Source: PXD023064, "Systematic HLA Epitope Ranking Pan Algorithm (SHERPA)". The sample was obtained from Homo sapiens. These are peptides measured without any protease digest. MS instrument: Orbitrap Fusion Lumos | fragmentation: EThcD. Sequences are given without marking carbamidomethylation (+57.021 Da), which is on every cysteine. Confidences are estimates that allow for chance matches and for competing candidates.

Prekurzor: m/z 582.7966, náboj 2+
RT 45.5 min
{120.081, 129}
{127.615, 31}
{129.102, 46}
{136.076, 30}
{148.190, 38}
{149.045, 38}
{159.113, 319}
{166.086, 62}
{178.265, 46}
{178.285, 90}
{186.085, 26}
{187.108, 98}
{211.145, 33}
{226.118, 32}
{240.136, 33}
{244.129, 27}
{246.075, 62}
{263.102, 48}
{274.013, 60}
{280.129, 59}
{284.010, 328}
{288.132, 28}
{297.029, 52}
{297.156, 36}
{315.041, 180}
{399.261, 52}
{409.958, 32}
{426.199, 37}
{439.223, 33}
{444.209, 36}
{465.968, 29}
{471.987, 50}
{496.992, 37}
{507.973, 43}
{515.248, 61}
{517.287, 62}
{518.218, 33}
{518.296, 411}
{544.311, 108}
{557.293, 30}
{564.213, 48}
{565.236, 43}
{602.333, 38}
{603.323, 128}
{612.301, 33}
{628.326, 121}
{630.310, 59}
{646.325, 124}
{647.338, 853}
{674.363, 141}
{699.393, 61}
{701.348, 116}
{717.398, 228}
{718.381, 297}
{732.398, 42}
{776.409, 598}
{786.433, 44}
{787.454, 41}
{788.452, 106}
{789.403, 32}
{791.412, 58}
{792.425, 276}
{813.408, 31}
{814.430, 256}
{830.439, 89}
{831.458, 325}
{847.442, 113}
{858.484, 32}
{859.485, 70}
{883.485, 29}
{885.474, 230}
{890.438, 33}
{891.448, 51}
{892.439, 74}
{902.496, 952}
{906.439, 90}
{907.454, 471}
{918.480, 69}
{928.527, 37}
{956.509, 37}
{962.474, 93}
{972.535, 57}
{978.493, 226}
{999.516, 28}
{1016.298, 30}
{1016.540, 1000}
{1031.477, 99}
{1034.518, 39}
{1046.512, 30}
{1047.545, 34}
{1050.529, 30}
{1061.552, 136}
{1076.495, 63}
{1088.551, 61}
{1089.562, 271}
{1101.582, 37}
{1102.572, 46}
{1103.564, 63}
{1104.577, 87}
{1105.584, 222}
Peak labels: {"166.086": "y1", "280.129": "y2", "792.425": "y7", "907.454": "y8", "978.493": "y9", "776.409": "z7", "962.474": "z9", "1061.552": "z10", "187.108": "b2", "630.310": "b6", "701.348": "b7", "814.430": "b8", "885.474": "b9", "999.516": "b10", "518.296": "c5", "647.338": "c6", "718.381": "c7", "831.458": "c8", "902.496": "c9", "1016.540": "c10", "263.102": "y2-NH3", "646.325": "y6-H2O", "890.438": "y8-NH3", "892.439": "z8+H", "240.136": "b3-H2O", "612.301": "b6-H2O", "517.287": "c5-H", "159.113": "a2", "786.433": "a8", "244.129": "internal-DK", "444.209": "internal-ADKE", "120.081": "immonium F"}
Suggested sequence: SVADKEAIANF
Assignment confidence: 99%
Alternative assignments: none
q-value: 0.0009
Protein: BMP-2-inducible protein kinase (BMP2K, Q9NSY1)
Species: Homo sapiens
Neutral mass: 1163.579 Da
Residues whose order the peaks leave open: none